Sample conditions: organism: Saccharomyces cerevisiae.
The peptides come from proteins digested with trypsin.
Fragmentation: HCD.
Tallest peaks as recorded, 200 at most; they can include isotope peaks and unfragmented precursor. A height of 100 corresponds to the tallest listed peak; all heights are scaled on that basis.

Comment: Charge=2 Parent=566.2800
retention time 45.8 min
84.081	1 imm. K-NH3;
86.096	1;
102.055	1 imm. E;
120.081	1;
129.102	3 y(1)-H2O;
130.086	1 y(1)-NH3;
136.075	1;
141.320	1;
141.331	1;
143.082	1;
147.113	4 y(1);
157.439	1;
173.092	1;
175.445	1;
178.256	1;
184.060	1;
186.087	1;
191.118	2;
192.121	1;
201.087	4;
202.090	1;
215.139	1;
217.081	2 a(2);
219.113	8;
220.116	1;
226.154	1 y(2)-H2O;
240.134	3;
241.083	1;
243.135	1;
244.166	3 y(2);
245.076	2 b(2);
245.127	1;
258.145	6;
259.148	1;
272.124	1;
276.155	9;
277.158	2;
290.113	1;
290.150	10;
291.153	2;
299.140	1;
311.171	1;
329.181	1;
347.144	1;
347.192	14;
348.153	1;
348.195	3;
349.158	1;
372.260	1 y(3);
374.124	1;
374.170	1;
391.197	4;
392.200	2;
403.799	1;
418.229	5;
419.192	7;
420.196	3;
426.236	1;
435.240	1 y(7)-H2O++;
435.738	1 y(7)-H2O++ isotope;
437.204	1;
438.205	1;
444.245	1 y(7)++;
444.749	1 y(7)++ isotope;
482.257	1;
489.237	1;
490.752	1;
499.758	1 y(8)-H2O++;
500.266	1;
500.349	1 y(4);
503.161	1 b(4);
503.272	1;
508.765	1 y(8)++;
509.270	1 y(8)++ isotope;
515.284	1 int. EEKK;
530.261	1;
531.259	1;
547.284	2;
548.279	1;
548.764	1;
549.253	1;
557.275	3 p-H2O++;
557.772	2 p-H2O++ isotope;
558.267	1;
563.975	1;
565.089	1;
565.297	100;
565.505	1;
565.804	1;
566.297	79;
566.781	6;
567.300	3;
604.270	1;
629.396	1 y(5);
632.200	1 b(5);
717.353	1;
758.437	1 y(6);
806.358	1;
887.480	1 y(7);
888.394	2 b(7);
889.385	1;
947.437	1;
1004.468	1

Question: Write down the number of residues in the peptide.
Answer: Residue count: 9.

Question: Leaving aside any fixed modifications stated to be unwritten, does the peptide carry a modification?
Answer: No modification to report.

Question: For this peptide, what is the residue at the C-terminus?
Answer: K, lysine.

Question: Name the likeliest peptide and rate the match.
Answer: DEEEEKKPK 99%

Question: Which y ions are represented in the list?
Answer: y1, y2, y3, y4, y5, y6, y7 and y8.

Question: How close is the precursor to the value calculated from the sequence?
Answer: Against the calculated m/z of 566.2800, the error is -0.1 ppm.

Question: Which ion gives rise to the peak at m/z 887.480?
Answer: The peak at m/z 887.480 is the ion y(7), which here means the last 7 residues (EEEKKPK), charge 1+.

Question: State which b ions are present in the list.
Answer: b2, b4, b5 and b7.